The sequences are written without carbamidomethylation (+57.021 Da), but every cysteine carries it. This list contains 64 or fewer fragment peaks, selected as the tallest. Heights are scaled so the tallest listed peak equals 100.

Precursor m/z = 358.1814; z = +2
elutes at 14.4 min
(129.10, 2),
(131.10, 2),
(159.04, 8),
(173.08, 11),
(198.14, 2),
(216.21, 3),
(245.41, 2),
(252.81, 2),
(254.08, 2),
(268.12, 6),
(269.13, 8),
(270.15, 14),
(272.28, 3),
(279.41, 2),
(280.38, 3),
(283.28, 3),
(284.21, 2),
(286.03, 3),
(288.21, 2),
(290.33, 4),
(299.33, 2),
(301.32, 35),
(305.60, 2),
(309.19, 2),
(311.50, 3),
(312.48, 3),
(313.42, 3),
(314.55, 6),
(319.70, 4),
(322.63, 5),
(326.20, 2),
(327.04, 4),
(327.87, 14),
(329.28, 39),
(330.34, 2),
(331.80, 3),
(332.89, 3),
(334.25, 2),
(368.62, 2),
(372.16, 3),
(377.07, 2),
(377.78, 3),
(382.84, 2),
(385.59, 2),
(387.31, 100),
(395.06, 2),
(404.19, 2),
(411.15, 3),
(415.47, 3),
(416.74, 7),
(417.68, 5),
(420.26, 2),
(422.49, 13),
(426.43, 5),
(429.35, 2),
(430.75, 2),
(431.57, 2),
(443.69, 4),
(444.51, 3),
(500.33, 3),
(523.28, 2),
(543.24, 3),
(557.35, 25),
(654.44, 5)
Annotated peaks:
  272.28 y2 +PR
  387.31 y3 +D
  129.10 b2 +AG
  329.28 b4 +LS
Possible sequences: {"AGLSDPR": "speculative"}

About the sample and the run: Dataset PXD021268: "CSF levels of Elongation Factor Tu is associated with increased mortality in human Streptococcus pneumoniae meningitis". Derived from Homo sapiens. Sample details: material: cerebrospinal fluid; clinical group: pneumococcal meningitis; time: hospital admission, before antibiotics. The protease here was trypsin. Fragmentation: CID; instrument: LTQ Orbitrap. Expect fragment mass errors of up to 0.5 m/z.